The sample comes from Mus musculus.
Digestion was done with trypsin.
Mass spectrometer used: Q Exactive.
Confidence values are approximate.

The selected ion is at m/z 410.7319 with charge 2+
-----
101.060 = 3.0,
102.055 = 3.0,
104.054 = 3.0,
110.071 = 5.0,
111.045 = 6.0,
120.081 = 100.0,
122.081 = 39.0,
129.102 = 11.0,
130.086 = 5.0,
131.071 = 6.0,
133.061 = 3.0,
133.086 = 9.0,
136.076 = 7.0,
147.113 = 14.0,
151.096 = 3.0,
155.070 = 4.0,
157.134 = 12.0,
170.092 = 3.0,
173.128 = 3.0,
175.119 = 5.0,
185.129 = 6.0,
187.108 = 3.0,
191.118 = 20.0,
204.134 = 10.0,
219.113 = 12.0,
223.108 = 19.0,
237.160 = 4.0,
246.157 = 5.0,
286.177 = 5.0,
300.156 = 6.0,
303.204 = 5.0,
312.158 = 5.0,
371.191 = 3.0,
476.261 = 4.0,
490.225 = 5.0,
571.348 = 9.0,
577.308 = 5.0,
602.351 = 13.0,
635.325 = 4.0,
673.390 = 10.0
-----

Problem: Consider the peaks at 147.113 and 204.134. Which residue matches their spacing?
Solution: The residue matching the gap of 57.021 is glycine (G), residue mass 57.021.

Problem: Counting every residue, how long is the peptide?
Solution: It contains 8 residues.

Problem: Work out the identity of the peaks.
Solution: y1 = 147.113, y2 = 204.134, y3 = 303.204, y6 = 602.351, y7 = 673.390, b2 = 219.113, y1-H2O = 129.102, y1-NH3 = 130.086, y2-NH3 = 187.108, y3-NH3 = 286.177, a2 = 191.118, internal-ADL = 300.156, internal-AADL = 371.191, imm(F) = 120.081

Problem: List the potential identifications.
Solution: {"FAADLVGK": "very high, 99%"}

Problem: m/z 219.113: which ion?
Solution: For m/z 219.113, the assignment is b2: the first 2 residues (FA), charge 1+.

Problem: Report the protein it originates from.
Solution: A kinase anchor protein 11 (Akap11, E9Q777), residues 548 to 555.